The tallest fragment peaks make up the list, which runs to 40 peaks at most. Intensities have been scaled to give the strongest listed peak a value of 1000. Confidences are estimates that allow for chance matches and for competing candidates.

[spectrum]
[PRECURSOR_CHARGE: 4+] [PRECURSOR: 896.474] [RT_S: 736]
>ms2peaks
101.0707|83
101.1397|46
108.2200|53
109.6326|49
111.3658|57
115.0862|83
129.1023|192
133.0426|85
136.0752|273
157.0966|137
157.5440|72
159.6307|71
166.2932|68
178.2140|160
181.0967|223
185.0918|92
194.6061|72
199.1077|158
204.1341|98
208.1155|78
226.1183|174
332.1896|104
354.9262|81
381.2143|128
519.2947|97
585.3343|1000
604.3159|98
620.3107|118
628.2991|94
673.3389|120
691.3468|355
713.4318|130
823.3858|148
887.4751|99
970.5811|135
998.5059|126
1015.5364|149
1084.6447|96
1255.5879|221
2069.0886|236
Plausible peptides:
1. SPQLHGAPLGGTPTLSPPLC(+57.02)SPNGYLGSLKPGVQGK: highly likely
Molecular formula: C159H256N44O48S
Calculated monoisotopic mass: 3581.8664 Da
Matched intensity: 70%
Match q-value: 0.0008
Neutral mass: 3581.867 Da
Order not shown by the fragments: S1-P2, Q3-G6, P8-G11, T12-S21, P22-L26, G27-L29, P31-V33, G35-K36
Fragment ions: immonium Q at 101.07; y1-H2O at 129.10; immonium C(cam) at 133.04; immonium Y at 136.08; a2 at 157.10; internal-TP-H2O at 181.10; b2 at 185.09; internal-TP at 199.11; y2 at 204.13; internal-PQ at 226.12; y3 at 332.19; y6 at 585.33; internal-PQLHGA at 604.32; b6 at 620.31; b7-H2O at 673.34; b7 at 691.35; y7 at 713.43; y10 at 970.58; b11-NH3 at 998.51; b11 at 1015.54; b21 at 2069.09

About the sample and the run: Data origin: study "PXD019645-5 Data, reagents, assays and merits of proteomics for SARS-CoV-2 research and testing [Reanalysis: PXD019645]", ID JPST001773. The enzyme used for digestion was trypsin. Acquisition was done on Orbitrap Fusion Lumos.